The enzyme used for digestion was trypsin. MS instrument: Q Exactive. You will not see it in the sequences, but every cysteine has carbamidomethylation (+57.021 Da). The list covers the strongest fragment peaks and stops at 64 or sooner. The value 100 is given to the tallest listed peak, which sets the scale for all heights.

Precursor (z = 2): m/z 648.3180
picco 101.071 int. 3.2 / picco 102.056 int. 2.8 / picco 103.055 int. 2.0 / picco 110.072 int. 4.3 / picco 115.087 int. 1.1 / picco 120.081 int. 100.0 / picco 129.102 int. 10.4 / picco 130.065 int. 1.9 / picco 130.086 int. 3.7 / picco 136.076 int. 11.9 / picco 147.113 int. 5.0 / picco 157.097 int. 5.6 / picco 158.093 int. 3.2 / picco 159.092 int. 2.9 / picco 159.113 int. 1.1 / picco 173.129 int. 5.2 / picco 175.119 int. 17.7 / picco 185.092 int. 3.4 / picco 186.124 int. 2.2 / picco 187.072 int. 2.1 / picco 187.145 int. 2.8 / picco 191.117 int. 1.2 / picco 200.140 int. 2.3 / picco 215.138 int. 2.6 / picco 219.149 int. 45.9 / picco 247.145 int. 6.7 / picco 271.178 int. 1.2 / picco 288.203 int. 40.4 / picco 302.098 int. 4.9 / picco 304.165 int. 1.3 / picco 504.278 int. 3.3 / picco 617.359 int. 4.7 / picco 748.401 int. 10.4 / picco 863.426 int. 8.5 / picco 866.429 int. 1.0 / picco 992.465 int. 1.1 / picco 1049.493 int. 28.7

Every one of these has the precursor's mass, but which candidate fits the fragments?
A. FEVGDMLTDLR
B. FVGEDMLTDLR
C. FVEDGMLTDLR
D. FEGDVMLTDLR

It is B, FVGEDMLTDLR. The matched b and y ions number 6 for A, 10 for B, 7 for C and 5 for D.

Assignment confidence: 0.99
Fragment annotation:
m/z 175.119: y1
m/z 288.203: y2
m/z 504.278: y4
m/z 617.359: y5
m/z 748.401: y6
m/z 863.426: y7
m/z 992.465: y8
m/z 1049.493: y9
m/z 247.145: b2
m/z 304.165: b3
m/z 158.093: y1-NH3
m/z 271.178: y2-NH3
m/z 219.149: a2
m/z 129.102: int(VG-CO)
m/z 157.097: int(VG)
m/z 187.072: int(GE)
m/z 187.145: int(LT-CO)
m/z 215.138: int(LT)
m/z 302.098: int(GED)
m/z 102.056: imm(E)
m/z 120.081: imm(F)